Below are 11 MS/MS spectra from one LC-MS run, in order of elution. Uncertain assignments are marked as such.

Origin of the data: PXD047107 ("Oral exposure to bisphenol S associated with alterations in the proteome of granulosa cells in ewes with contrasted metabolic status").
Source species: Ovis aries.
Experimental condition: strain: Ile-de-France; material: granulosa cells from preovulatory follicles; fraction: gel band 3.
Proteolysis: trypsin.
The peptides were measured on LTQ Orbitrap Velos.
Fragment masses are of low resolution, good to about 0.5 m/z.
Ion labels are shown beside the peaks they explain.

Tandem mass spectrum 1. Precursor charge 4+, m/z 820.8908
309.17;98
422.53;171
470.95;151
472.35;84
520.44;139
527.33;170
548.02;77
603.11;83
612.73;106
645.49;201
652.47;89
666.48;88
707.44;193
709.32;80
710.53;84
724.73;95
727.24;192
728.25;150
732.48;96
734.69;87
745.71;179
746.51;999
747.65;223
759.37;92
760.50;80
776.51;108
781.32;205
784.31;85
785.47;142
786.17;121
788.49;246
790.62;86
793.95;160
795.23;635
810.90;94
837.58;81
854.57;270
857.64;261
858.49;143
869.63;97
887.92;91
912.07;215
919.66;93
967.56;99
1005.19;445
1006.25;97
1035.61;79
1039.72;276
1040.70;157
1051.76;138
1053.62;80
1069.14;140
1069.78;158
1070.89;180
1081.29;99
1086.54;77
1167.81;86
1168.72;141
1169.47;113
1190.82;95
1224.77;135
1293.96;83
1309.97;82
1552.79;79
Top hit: unknown
Precursor neutral mass: 3279.534 Da

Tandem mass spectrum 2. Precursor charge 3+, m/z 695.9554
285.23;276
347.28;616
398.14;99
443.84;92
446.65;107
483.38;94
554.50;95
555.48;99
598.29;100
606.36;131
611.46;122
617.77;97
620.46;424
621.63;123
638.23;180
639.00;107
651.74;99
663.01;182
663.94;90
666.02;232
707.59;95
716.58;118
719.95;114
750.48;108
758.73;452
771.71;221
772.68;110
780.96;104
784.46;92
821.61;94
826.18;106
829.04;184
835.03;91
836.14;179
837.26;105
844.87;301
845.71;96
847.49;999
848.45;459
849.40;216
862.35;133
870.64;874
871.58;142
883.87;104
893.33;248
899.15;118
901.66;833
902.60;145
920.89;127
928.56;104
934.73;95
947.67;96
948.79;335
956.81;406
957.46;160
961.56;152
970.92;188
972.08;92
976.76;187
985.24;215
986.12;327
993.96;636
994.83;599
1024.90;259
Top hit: unassigned
Precursor neutral mass: 2084.844 Da

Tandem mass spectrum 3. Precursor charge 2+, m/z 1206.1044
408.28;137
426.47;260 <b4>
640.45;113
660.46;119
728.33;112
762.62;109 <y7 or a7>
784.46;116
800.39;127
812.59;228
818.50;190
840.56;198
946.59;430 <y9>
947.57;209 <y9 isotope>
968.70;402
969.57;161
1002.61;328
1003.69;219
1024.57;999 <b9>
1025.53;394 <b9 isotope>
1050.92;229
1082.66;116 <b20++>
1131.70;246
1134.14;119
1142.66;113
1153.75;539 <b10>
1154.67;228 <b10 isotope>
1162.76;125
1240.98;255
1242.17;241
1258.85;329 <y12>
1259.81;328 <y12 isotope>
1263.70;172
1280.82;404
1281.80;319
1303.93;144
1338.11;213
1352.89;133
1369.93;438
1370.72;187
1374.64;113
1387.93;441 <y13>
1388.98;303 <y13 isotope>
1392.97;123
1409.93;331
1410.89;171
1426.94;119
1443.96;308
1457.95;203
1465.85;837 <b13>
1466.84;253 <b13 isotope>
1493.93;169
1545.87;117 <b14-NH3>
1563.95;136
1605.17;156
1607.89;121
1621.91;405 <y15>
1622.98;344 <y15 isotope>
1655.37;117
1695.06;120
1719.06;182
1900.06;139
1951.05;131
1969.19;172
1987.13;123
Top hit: AIKISYNPDEPSKPSNIESATK and a sodium ion in place of a proton (+21.982 Da), position not fixed by the fragments - uncertain, 40%
Precursor neutral mass: 2410.194 Da

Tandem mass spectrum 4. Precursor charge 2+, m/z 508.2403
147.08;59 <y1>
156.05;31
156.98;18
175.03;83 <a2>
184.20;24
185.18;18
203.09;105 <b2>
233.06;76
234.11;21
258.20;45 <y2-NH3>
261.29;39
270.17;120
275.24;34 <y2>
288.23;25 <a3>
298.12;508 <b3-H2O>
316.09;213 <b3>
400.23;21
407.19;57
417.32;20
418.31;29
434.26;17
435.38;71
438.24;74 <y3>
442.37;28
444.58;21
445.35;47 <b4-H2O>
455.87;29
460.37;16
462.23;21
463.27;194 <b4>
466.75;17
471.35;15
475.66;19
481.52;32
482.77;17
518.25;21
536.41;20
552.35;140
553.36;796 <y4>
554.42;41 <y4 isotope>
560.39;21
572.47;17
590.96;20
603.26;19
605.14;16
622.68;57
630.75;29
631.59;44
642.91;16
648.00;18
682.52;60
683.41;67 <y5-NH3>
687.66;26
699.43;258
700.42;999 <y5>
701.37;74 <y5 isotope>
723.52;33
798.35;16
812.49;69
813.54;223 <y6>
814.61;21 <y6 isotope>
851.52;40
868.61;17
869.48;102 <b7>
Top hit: DSLFN[+0.9840]YQK - secure, 98%
Mods: deamidation on N5
Precursor error: +0.2 ppm
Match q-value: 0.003
Precursor neutral mass: 1014.466 Da

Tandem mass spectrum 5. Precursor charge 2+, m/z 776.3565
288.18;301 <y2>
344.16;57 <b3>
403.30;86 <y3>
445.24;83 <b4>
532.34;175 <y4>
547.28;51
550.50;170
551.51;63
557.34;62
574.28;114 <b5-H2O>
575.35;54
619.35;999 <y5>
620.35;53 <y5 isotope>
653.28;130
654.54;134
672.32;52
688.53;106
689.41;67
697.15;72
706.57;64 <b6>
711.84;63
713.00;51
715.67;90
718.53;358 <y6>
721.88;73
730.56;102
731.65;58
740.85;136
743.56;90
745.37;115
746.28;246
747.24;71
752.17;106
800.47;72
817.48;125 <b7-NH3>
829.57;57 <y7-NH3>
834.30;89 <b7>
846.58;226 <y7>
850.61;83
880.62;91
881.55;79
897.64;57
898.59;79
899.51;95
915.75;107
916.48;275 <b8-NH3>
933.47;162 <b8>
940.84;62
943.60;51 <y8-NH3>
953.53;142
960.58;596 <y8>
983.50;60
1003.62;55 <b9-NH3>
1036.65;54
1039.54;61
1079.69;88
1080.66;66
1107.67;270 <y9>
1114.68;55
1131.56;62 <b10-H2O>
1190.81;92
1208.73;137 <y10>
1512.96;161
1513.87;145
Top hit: NDNTFNQVSEDLR - secure, 99%
Mods: none
Precursor error: +1.5 ppm
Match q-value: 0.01
Precursor neutral mass: 1550.698 Da
Peptide ends: one end was not made by the enzyme

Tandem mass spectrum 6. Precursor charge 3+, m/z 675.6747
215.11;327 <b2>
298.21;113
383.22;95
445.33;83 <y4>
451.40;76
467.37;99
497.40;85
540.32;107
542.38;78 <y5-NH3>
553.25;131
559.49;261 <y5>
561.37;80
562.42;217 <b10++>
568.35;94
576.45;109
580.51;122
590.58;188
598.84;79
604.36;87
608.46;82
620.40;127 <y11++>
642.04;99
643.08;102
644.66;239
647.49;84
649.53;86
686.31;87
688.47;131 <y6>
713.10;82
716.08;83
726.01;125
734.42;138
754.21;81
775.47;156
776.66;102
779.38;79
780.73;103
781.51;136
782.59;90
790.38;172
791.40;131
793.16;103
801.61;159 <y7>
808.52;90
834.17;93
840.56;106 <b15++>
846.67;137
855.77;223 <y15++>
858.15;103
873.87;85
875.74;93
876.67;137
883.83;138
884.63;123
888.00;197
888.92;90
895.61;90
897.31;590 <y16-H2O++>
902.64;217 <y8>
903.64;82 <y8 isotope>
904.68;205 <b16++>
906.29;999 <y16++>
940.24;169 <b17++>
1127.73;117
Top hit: TITLEVEPSDTIENVKAK, carrying a calcium ion in place of two protons (+37.947 Da) at an undetermined site - probable, 90%
Precursor neutral mass: 2024.002 Da

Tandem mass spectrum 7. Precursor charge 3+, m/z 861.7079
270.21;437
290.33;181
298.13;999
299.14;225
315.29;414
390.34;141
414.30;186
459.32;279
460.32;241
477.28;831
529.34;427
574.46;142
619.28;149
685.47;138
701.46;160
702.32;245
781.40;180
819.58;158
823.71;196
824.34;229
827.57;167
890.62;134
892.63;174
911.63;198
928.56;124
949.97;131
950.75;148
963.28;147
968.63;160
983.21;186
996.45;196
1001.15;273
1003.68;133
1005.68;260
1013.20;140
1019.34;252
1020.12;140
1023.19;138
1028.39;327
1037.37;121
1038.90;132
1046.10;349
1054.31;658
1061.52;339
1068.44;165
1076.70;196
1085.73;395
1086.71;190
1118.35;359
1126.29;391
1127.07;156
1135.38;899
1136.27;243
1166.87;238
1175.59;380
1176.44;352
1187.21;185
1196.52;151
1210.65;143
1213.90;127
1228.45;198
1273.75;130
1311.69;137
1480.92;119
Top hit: no peptide assigned
Precursor neutral mass: 2582.102 Da

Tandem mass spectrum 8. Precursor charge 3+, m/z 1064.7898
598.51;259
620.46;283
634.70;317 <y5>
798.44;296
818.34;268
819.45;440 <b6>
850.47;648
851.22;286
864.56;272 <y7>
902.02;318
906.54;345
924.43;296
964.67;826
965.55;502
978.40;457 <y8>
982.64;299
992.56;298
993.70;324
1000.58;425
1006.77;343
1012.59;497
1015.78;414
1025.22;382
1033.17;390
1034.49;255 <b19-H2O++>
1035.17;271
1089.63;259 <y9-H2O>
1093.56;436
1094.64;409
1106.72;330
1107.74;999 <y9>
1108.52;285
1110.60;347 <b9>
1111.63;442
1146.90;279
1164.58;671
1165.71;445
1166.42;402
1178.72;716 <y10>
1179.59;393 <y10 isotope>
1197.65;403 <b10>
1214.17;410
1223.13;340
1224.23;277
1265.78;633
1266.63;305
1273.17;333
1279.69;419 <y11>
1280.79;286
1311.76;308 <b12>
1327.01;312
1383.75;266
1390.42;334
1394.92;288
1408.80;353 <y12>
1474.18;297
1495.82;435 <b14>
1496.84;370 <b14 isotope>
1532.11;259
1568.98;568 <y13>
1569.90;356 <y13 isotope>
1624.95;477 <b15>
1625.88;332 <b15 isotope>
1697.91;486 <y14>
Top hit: TKC[+57.0215]DQWSGFSGGAIEC[+57.0215]ETAENTEEC[+71.0371]IAK - favoured, 70%
Precursor neutral mass: 3191.348 Da

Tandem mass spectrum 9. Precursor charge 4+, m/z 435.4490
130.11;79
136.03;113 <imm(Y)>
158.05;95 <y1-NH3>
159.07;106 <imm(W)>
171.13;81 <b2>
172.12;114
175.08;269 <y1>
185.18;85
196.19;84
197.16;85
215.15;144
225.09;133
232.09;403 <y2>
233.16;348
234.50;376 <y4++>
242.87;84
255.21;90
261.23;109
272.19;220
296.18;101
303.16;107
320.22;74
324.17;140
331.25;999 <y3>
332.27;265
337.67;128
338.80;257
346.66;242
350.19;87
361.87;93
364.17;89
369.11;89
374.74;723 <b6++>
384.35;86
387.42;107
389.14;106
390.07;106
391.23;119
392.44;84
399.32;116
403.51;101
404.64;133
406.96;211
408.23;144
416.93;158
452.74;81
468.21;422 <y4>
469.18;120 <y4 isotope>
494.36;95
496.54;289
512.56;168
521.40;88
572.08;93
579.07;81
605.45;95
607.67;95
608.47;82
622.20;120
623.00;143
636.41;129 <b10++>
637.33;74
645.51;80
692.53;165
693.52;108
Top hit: VANYFDWISHHVGR with a calcium ion in place of two protons (+37.947 Da) (unlocalised) - probable, 90%
Precursor neutral mass: 1737.767 Da

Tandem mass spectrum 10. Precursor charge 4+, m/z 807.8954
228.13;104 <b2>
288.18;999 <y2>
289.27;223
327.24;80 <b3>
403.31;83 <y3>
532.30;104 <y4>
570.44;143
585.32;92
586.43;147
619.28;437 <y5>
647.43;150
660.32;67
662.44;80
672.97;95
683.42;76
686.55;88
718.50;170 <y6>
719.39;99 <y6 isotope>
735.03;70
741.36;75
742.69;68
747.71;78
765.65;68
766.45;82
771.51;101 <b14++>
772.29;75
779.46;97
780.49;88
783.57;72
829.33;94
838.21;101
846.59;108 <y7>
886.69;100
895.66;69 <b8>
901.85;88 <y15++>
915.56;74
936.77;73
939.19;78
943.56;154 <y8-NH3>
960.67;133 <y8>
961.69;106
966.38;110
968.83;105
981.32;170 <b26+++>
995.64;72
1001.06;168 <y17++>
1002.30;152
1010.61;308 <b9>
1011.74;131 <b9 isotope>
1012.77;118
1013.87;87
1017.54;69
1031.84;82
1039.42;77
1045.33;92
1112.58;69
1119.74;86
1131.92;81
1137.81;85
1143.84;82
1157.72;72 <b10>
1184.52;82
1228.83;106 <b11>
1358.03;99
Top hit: NIVEILRGDFAKANNNDNTFNQVSEDLR + a sodium ion in place of a proton (+21.982 Da) (site open) - probable, 90%
Precursor neutral mass: 3227.552 Da

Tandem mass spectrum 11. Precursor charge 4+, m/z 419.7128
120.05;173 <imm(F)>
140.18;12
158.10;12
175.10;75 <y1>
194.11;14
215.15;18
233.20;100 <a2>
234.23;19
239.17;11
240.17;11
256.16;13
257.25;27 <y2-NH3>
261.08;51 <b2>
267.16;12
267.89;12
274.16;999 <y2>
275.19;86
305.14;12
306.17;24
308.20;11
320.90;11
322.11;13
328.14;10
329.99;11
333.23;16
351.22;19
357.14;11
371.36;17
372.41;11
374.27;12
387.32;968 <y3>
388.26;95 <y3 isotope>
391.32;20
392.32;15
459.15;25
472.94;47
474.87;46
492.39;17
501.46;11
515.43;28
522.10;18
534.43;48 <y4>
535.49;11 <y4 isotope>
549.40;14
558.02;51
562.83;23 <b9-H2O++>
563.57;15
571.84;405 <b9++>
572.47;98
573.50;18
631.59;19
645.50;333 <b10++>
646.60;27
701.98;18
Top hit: LFYADHPFIFLVR and a calcium ion in place of two protons (+37.947 Da), position not fixed by the fragments - probable, 90%
Precursor neutral mass: 1674.822 Da